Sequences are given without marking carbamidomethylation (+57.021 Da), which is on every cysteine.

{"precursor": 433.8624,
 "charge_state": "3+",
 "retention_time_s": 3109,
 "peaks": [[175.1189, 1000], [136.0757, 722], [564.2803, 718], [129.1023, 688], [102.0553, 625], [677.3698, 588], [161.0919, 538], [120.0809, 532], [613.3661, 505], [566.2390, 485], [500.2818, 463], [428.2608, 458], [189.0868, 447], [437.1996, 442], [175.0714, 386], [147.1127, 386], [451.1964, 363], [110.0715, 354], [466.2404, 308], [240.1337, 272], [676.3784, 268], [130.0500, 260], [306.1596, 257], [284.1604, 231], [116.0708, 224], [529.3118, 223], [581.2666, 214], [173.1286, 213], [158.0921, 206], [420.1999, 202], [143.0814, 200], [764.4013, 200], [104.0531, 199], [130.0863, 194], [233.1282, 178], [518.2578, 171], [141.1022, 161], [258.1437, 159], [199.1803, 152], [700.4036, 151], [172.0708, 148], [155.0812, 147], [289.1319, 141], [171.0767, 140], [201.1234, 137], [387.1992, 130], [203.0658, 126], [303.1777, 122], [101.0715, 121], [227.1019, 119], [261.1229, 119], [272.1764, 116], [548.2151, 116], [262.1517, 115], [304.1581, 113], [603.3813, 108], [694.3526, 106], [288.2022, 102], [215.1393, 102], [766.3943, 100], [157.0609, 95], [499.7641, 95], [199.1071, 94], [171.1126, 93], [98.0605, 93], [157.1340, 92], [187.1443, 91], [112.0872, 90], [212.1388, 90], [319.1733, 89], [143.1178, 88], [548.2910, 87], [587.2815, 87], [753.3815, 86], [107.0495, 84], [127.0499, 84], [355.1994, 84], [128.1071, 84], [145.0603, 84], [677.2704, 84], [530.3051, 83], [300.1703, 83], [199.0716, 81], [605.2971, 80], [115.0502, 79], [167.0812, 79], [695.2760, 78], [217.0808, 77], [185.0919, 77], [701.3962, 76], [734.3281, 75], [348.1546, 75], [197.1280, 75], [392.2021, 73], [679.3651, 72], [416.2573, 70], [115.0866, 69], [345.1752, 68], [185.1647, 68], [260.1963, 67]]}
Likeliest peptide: KEPYSEEMMR
Est. probability: 99%
Next best: none
Modified residues: none
Formula: C54H86N14O19S2
Mass error: +1.4 ppm
Share of listed intensity explained: 27%
Bonds covered: 8 of 9
Protein: Tight junction protein 1 (Tjp1, P39447)
Neutral mass: 1298.565 Da
Residues whose order the peaks leave open: K1-E2
Interpreted peaks:
102.06 → imm E
104.05 → imm M
112.09 → imm R-NH3
136.08 → imm Y
158.09 → y1-NH3
175.12 → y1
240.13 → b2-H2O
258.14 → b2
289.13 → y2-NH3
306.16 → y2
348.15 → PYS internal
355.20 → b3
437.20 → y3
518.26 → b4
566.24 → y4
587.28 → b5-H2O
605.30 → b5
677.27 → y5-H2O
695.28 → y5
734.33 → b6

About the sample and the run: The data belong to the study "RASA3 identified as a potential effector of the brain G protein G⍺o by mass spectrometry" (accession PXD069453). The material is from Mus musculus. The sample: material: whole brain lysate immunoprecipitate; treatment: anti-Gαo IP, GTPγS; dose: 100 µM nucleotide; extract: gel plug in-gel tryptic digest. The protease used was trypsin. Spectrometer: Q Exactive Plus.